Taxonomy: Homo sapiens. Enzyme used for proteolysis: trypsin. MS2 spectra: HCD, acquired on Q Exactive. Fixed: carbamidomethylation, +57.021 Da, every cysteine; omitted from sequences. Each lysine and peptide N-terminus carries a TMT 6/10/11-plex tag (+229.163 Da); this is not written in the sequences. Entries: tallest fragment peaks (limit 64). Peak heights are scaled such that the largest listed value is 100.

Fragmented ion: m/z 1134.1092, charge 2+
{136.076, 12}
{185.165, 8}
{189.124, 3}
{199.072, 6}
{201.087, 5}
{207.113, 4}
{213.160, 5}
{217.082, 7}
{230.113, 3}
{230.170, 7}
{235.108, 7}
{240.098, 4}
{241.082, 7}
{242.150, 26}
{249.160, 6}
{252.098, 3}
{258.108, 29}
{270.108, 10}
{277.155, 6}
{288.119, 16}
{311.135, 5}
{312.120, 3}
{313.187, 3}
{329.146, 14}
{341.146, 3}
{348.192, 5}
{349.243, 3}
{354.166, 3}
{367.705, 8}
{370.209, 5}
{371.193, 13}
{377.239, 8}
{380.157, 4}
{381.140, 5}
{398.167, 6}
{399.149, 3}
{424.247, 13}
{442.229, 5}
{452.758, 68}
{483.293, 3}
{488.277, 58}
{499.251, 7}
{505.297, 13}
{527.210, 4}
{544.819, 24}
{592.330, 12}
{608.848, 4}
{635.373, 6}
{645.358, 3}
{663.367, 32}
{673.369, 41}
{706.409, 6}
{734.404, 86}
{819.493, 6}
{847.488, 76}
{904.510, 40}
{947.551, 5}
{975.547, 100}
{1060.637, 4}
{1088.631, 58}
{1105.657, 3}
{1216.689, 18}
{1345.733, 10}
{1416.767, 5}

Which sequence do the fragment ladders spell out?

Converting the precursor at m/z 1134.1092 (2+) to neutral mass gives 2266.204 Da.

The b ladder begins at 1.007 (a proton) and is read from the N-terminus:
b1 377.239: +376.232 = F with the terminal +229.16
b2 505.297: +128.058 = Q
b3 592.330: +87.033 = S
b4 663.367: +71.037 = A
b5 734.404: +71.037 = A
b6 847.488: +113.084 = L/I
b7 904.510: +57.022 = G
b8 975.547: +71.037 = A
b9 1088.631: +113.084 = L/I
b10 1216.689: +128.058 = Q
b11 1345.733: +129.044 = E
b12 1416.767: +71.034 = A
Gap between the last b ion and the whole peptide (MH+, less water): 832.43 = a stretch that the mass alone does not identify

So far the sequence reads FQSAALGALQEA[832.43 Da], with masses in place of the unread parts. L = Leu or Ile.

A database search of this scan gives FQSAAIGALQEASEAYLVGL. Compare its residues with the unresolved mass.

SEAYLVGL weighs 832.433, for the gap of 832.43.
Its calculated mass is 2266.205 Da, and the precursor gives 2266.204.

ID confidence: high, 99%
Explained peaks: {"imm. Y": 136.08, "int. LV-CO": 185.17, "y2": 189.12, "int. SE-H2O": 199.07, "int. EA": 201.09, "int. AY-CO": 207.11, "int. LV": 213.16, "int. SE": 217.08, "int. SAA": 230.11, "intact tag": 230.17, "int. AY": 235.11, "int. QE-H2O": 240.10, "int. LQ": 242.15, "int. YL-CO": 249.16, "int. QE": 258.11, "int. EAS-H2O": 270.11, "int. YL": 277.16, "int. EAS": 288.12, "int. QEA-H2O": 311.14, "int. ALQ": 313.19, "int. QEA": 329.15, "int. AYL": 348.19, "a1": 349.24, "int. GALQ": 370.21, "int. LQE": 371.19, "b1": 377.24, "int. ALQE": 442.23, "b2": 505.30, "b3": 592.33, "y6": 635.37, "b4-H2O": 645.36, "b4": 663.37, "a5": 706.41, "b5": 734.40, "a6": 819.49, "b6": 847.49, "b7": 904.51, "a8": 947.55, "b8": 975.55, "a9": 1060.64, "b9": 1088.63, "b10": 1216.69, "b11": 1345.73, "b12": 1416.77}